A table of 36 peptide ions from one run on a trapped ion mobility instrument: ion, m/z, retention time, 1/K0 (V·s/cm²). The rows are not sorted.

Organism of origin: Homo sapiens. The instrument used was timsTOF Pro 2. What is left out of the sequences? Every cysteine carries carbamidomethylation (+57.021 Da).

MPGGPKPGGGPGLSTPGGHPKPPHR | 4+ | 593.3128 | 32.9 min | 0.955
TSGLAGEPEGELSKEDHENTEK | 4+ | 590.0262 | 39.5 min | 0.925
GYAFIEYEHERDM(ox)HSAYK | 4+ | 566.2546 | 45.0 min | 0.856
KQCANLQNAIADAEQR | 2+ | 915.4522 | 49.6 min | 1.126
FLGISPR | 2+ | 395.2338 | 45.9 min | 0.807
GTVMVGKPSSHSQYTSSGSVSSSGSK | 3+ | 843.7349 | 31.4 min | 0.999
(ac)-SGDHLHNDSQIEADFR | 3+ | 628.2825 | 51.3 min | 0.928
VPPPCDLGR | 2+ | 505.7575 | 38.0 min | 0.870
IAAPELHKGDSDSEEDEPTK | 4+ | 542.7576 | 35.6 min | 0.891
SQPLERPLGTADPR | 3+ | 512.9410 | 41.0 min | 0.849
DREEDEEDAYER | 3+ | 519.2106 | 29.0 min | 0.805
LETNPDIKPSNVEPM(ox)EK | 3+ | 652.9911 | 45.8 min | 0.920
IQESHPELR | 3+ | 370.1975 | 30.4 min | 0.742
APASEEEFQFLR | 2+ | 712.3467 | 68.4 min | 1.004
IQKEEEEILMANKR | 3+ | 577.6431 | 40.5 min | 0.898
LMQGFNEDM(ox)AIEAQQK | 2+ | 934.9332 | 57.7 min | 1.133
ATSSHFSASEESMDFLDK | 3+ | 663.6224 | 61.4 min | 0.877
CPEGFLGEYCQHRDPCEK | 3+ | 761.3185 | 47.5 min | 0.985
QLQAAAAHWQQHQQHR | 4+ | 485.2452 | 26.0 min | 0.790
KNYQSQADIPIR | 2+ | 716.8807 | 39.3 min | 1.010
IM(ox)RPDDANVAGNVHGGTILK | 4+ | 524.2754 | 48.1 min | 0.905
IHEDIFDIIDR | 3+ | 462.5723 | 77.7 min | 0.781
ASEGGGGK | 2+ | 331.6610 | 7.2 min | 0.684
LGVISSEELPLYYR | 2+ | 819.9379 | 81.6 min | 1.084
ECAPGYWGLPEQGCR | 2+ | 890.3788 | 63.7 min | 1.112
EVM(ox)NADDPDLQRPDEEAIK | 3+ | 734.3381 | 48.5 min | 0.958
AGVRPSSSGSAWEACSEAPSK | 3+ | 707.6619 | 39.1 min | 0.899
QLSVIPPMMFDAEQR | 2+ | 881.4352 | 87.8 min | 1.093
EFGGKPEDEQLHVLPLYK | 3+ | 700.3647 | 65.6 min | 0.996
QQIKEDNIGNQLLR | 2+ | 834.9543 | 52.6 min | 1.098
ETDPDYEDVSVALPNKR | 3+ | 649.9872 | 58.0 min | 0.988
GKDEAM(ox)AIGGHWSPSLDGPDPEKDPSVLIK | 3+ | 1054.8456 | 67.9 min | 1.125
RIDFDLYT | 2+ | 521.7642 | 69.2 min | 0.871
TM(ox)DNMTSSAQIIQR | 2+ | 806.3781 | 48.4 min | 1.059
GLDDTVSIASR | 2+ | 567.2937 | 53.0 min | 0.913
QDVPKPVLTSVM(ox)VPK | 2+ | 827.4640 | 59.9 min | 1.093